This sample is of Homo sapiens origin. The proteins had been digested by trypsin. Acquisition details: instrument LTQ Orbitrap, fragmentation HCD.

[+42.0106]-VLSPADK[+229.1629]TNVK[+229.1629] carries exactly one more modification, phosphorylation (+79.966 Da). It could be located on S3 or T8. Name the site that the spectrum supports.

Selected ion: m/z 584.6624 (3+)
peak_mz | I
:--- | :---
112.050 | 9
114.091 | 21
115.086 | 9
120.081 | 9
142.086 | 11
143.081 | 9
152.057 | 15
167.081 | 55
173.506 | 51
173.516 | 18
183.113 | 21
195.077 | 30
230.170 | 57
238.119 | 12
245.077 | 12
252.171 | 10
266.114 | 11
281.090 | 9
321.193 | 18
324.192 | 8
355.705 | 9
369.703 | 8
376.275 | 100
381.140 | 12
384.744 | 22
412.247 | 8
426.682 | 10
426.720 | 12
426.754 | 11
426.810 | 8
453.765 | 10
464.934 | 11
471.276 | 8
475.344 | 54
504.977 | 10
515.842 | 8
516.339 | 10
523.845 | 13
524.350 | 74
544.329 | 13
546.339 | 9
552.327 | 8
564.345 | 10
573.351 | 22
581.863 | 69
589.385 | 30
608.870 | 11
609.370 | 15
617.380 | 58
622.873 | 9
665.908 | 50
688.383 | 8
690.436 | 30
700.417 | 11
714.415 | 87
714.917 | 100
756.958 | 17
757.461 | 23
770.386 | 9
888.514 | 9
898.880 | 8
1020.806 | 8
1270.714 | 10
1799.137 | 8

The site is S3, that is, [+42.0106]-VLS[+79.9663]PADK[+229.1629]TNVK[+229.1629]. y5++ at 524.350, y6++ at 581.863 and y7++ at 617.380 will fit S3 but will not fit T8.

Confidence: firm, 99%
Fragment annotation:
114.091 → a1
142.086 → b1
230.170 → tag ion
281.090 → internal LS[+79.9663]
324.192 → b3-H3PO4
376.275 → y1
475.344 → y2
524.350 → y5++
544.329 → internal ADK[+229.1629]
573.351 → y6-NH3++
581.863 → y6++
589.385 → y3
608.870 → y7-NH3++
609.370 → y7-NH3++ isotope
617.380 → y7++
665.908 → y8++
688.383 → internal DK[+229.1629]TN
690.436 → y4
700.417 → y9-H3PO4++
756.958 → y10-H3PO4++
757.461 → y10-H3PO4++ isotope